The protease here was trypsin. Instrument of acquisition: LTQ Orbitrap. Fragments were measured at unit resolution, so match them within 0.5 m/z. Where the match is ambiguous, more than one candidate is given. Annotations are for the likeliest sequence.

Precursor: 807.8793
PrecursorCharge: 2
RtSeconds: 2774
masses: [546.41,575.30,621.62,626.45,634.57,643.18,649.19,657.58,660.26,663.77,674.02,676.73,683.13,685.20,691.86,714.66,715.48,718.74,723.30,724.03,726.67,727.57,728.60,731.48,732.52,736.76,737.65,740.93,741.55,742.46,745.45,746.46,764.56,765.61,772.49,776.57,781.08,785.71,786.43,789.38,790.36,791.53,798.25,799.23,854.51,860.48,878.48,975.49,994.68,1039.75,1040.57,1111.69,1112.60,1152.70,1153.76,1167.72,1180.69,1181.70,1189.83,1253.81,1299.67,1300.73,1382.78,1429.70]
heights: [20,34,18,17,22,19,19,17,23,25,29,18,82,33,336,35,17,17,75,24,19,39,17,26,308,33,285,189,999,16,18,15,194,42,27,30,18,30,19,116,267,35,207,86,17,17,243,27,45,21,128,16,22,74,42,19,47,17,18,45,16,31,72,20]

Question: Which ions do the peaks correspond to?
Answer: 878.48: y8, 1040.57: y9 +R[Label:13C(6)], 1300.73: y11 +FL, 1429.70: y12 +E, 575.30: b5, 737.65: b6 +R[Label:13C(6)], 994.68: b8 +PC[Carbamidomethyl], 1152.70: b10 +GT, 1253.81: b11 +T, 1382.78: b12 +E, 691.86: b12++, 741.55: b13++ +V, 546.41: y5-H2O, 683.13: b12-H2O++, 732.52: b13-H2O++

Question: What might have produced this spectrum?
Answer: GQEFLR[Label:13C(6)]PC[Carbamidomethyl]GTTEVD
Confidence: very high, 99%

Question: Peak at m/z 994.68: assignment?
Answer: m/z 994.68: b8, the first 8 residues (GQEFLRPC), charge 1+.

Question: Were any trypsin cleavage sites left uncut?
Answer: None were missed.